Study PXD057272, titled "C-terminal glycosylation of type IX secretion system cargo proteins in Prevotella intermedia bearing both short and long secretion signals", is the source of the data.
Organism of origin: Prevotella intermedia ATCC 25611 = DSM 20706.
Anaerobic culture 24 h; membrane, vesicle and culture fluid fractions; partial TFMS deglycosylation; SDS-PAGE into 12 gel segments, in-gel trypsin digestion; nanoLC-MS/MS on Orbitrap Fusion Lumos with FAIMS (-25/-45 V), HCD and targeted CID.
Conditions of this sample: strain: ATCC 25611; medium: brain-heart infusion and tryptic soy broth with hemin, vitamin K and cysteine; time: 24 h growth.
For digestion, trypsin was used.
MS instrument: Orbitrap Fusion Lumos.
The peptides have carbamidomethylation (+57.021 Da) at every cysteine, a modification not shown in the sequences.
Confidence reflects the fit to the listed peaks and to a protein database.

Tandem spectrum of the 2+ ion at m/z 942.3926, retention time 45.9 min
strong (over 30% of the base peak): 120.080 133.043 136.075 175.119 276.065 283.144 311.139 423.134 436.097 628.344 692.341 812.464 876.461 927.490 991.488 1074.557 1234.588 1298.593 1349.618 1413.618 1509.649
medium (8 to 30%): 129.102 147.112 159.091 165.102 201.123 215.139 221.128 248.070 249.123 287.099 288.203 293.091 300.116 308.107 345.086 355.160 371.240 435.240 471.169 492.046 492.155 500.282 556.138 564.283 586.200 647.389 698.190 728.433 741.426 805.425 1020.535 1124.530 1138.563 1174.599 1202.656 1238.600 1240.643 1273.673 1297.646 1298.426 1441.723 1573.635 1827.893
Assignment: YFCDCFDAIQEM[Oxidation]IR [almost certain]
PTMs: oxidation on M12
Chemical formula: C81H118N20O26S3
Theoretical neutral mass: 1882.7688 Da
Precursor error: +1.0 ppm
Matched intensity: 78%
Protein match: Phosphoribosylformylglycinamidine synthase (purL, A0A2G8IAN7)
Taxon: Prevotella intermedia
Explained peaks:
| m/z | ion |
|---|---|
| 120.080 | Imm-F |
| 133.043 | Imm-C(cam) |
| 136.075 | Imm-Y |
| 175.119 | y1 |
| 248.070 | int(CD-CO) |
| 276.065 | int(CD) |
| 283.144 | a2 |
| 288.203 | y2 |
| 308.107 | int(FC) |
| 311.139 | b2 |
| 371.240 | y3-CH4SO |
| 423.134 | int(FCD) |
| 435.240 | y3 |
| 436.097 | int(CDC) |
| 471.169 | b3 |
| 500.282 | y4-CH4SO |
| 564.283 | y4 |
| 586.200 | b4 |
| 628.344 | y5-CH4SO |
| 692.341 | y5 |
| 741.426 | y6-CH4SO |
| 805.425 | y6 |
| 812.464 | y7-CH4SO |
| 876.461 | y7 |
| 927.490 | y8-CH4SO |
| 991.488 | y8 |
| 1074.557 | y9-CH4SO |
| 1138.563 | y9 |
| 1234.588 | y10-CH4SO |
| 1298.593 | y10 |
| 1349.618 | y11-CH4SO |
| 1413.618 | y11 |
| 1509.649 | y12-CH4SO |
| 1573.635 | y12 |